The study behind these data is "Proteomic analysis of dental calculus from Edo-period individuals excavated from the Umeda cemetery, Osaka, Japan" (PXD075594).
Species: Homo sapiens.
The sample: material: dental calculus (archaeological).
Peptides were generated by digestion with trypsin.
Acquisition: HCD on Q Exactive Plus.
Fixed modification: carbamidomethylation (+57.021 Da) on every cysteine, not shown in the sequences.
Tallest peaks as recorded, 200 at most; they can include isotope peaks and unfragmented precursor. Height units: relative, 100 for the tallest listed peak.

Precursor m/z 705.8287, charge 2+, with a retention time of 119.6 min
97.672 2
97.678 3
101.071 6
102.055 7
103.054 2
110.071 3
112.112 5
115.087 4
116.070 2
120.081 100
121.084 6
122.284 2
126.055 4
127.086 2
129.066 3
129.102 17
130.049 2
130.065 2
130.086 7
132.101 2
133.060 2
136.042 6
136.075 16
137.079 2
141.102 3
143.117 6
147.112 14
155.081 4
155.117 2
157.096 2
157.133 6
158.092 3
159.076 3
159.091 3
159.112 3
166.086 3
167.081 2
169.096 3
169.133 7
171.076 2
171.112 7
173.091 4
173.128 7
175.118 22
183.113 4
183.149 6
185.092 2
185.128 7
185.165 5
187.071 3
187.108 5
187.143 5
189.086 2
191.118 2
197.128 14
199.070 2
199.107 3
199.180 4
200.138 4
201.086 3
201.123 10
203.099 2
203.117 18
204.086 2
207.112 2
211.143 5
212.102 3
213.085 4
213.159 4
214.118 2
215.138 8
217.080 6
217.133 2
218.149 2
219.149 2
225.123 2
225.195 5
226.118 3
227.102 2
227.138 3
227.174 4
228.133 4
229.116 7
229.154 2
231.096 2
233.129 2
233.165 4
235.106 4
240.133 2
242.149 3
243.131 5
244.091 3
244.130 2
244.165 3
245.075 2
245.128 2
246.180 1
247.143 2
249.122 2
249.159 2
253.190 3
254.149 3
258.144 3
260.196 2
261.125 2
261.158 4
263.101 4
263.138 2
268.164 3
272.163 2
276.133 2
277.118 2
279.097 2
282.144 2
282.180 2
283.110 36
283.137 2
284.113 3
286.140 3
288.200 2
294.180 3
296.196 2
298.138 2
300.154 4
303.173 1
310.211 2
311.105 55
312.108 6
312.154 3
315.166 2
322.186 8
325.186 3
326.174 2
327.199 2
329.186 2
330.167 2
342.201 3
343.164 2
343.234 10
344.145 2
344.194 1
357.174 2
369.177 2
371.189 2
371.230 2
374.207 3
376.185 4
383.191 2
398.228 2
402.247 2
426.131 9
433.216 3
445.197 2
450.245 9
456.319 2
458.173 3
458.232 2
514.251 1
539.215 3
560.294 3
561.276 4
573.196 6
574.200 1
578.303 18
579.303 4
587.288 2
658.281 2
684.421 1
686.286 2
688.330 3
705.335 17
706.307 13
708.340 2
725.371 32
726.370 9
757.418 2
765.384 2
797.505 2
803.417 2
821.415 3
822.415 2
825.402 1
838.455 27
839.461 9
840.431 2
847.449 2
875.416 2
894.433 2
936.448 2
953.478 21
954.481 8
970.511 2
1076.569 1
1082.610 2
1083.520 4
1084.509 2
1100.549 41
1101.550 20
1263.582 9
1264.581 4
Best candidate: FM[+31.9898]FDLFQQFR
Probability correct: 0.90
Runners-up: none found
Modified residues: dioxidation on M2
Calculated monoisotopic mass: 1409.6438 Da
Share of listed intensity explained: 51%
Bond coverage: 9 of 9
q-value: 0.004
Neutral mass: 1409.643 Da
Labelled peaks:
120.081,imm. F
311.105,b2
1100.549,y8
283.110,a2
725.371,y5
838.455,y6
175.118,y1
953.478,y7
1101.550,y8 M+1
578.303,y4
201.123,DL-CO internal
1263.582,y9
426.131,M[+31.9898]FD internal
450.245,y3
839.461,y6 M+1
726.370,y5 M+1
322.186,y2
954.481,y7 M+1
229.116,DL internal
573.196,b4
101.071,imm. Q
121.084,imm. F M+1
312.108,b2 M+1
235.106,FD-CO internal
263.101,FD internal
561.276,y4-NH3
261.158,LF internal
376.185,FDL internal
1264.581,y9 M+1
233.165,LF-CO internal
579.303,y4 M+1
1083.520,y8-NH3
284.113,a2 M+1
158.092,y1-NH3
433.216,y3-NH3
539.215,M[+31.9898]FDL internal
458.173,b3
560.294,y4-H2O
276.133,FQ internal
708.340,y5-NH3
936.448,y7-NH3
686.286,b5
574.200,b4 M+1